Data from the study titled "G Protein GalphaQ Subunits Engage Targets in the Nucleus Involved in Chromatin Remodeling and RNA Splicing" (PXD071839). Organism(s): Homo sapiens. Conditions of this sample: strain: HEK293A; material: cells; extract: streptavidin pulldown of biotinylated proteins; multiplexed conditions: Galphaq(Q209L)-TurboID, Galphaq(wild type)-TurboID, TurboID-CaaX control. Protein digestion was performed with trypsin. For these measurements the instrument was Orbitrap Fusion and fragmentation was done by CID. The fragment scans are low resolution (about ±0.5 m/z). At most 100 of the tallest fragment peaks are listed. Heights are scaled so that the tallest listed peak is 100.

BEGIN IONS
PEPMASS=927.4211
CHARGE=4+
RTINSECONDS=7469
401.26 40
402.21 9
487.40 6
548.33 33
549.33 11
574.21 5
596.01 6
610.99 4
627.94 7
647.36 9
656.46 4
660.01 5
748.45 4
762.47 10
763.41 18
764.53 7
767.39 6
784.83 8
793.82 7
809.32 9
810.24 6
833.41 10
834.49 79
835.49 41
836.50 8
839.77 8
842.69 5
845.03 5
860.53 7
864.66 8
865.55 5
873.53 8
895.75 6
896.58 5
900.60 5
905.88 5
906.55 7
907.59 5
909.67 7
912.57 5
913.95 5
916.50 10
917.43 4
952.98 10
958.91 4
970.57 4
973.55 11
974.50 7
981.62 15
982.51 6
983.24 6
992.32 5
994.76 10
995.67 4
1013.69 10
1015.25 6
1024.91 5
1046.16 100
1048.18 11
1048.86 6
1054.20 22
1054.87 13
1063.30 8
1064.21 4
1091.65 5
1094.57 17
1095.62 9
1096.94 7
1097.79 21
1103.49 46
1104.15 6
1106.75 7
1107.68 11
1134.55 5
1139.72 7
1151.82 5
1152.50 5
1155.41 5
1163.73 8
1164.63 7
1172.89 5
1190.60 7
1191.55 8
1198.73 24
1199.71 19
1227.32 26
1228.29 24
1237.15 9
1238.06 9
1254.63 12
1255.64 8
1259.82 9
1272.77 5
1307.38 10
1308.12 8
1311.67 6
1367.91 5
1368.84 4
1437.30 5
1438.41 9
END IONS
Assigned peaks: 401.26 y(3) +PER, 548.33 y(4) +F, 647.36 y(5) +V, 762.47 y(6) +D, 916.50 y(8) +PG, 973.55 y(9) +G, 1190.60 y(11) +GC(+57.02), 860.53 y(17)(2+), 981.62 y(19)(2+) +NQ, 1198.73 y(23)(2+), 1227.32 y(24)(2+) +G, 1307.38 y(25)(2+) +C(+57.02), 1437.30 y(27)(2+) +PY, 763.41 b(4), 834.49 b(5) +A, 1094.57 b(7) +PY, 1254.63 b(8) +C(+57.02), 1311.67 b(9) +G, 873.53 b(13)(2+), 1054.20 y(20)-H2O(2+), 402.21 y(3) iso1, 549.33 y(4) iso1, 764.53 b(4) iso1, 835.49 b(5) iso1, 917.43 y(8) iso1, 974.50 y(9) iso1, 1095.62 b(7) iso1, 1255.64 b(8) iso1
Rank 1: (+304.21)-LDTEAPYC(+57.02)GPSSYNQGQESGAGC(+57.02)GPGDVFPER (99%)
Chemical formula: C150[13C]7H233N41[15N]2O57S2
Precursor mass error: +7.6 ppm
Cleavages seen: 14 of 31
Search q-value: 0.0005
Residues whose order the peaks leave open: L1-E4, P6-Y7, P10-Y13, N14-Q15, G16-A21, G22-C23, P25-G26, P30-R32